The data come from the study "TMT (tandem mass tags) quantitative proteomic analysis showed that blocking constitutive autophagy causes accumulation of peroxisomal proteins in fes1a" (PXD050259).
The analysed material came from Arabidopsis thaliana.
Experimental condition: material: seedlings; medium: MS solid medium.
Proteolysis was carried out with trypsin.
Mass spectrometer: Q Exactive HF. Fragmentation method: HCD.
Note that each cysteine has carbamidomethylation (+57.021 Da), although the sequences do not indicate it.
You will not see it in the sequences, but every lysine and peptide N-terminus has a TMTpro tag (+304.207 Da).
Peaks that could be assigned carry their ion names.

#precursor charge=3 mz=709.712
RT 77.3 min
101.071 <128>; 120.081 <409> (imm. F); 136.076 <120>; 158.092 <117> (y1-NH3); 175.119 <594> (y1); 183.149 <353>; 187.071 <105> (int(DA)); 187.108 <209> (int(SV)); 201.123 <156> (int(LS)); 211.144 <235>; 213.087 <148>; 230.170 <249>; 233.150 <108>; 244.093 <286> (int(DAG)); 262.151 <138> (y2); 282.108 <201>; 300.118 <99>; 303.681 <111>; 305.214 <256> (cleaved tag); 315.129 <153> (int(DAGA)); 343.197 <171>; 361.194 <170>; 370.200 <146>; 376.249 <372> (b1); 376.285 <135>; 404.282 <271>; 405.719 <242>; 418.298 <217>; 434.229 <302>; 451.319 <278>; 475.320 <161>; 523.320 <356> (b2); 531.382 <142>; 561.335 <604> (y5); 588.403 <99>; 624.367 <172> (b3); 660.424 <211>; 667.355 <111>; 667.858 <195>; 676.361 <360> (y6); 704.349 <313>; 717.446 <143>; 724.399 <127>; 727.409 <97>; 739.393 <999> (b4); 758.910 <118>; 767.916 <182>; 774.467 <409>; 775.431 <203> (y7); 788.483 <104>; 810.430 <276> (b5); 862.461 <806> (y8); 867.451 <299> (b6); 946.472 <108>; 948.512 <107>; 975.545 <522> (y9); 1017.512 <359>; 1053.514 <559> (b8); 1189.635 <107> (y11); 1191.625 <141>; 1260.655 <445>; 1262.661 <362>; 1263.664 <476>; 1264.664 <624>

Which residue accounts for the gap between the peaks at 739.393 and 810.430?
gap=71.037; residue=alanine (A); residue mass=71.037

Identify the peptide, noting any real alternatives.
AFTDAGADVLSVDSLVSR
Certainty: very high

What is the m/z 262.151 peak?
The signal at m/z 262.151 is annotated y2: the last 2 residues (SR), charge 1+.

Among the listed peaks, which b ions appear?
b1, b2, b3, b4, b5, b6 and b8.

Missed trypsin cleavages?
No, none.

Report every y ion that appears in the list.
y1, y2, y5, y6, y7, y8, y9 and y11.